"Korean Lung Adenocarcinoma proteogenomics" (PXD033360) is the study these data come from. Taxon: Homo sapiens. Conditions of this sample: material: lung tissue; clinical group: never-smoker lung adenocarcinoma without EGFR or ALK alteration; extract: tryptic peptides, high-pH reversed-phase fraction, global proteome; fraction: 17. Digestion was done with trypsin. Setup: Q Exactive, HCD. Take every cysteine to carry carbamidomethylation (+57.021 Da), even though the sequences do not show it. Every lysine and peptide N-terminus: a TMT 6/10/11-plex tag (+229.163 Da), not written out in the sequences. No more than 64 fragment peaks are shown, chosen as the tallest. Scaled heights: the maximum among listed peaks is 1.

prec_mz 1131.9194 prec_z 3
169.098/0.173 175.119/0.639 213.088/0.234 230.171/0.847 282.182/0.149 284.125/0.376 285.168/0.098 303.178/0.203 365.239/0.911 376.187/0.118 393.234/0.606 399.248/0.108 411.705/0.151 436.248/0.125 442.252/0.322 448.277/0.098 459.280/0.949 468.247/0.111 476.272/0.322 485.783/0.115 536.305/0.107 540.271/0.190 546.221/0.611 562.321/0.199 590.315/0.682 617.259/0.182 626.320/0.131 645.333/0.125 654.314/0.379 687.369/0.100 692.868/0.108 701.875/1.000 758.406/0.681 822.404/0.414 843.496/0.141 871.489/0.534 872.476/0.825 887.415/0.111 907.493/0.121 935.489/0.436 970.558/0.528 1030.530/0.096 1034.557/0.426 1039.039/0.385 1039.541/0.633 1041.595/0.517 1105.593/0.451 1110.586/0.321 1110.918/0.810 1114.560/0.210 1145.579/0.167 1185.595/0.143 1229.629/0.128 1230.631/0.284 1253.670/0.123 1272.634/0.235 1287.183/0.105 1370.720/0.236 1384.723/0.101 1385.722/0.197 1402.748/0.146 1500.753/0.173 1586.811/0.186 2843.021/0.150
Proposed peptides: {"YM[+15.9949]NPAIVAPDAFDIIDLSAGGQLTTDQRR": "fairly confident, 90%"}
Modified residues: oxidation on M2 | Chemical formula: C145[13C]4H238N39[15N]O48S | Backbone bonds with an ion: 13 of 28 | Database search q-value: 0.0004 | Source protein: Ras GTPase-activating-like protein IQGAP1 (IQGAP1, P46940) | Protein positions: 1195-1223
Peak assignments:
- int. PA, 169.10
- y1, 175.12
- int. PD, 213.09
- whole tag, 230.17
- int. PAI, 282.18
- int. APD, 284.13
- int. QR, 285.17
- a1, 365.24
- int. FDI, 376.19
- b1, 393.23
- y3-NH3, 442.25
- y3, 459.28
- b2-CH4SO, 476.27
- b2, 540.27
- int. PDAFD, 546.22
- b3-CH4SO, 590.32
- a3, 626.32
- y12++, 645.33
- b3, 654.31
- b4-CH4SO, 687.37
- y13-H2O++, 692.87
- y13++, 701.88
- b5-CH4SO, 758.41
- b5, 822.40
- b6-CH4SO, 871.49
- y16++, 872.48
- a6, 907.49
- b6, 935.49
- b7-CH4SO, 970.56
- y19-NH3++, 1030.53
- b7, 1034.56
- y19++, 1039.04
- y19++ isotope, 1039.54
- b8-CH4SO, 1041.60
- b8, 1105.59
- parent-CH4SO+++, 1110.59
- parent-CH4SO+++ isotope, 1110.92
- y10-NH3, 1114.56
- b10-CH4SO, 1253.67
- y12-NH3, 1272.63
- y26++, 1370.72
- y13-H2O, 1384.72
- y13-NH3, 1385.72
- y13, 1402.75
- y14-NH3, 1500.75
- b13-CH4SO, 1586.81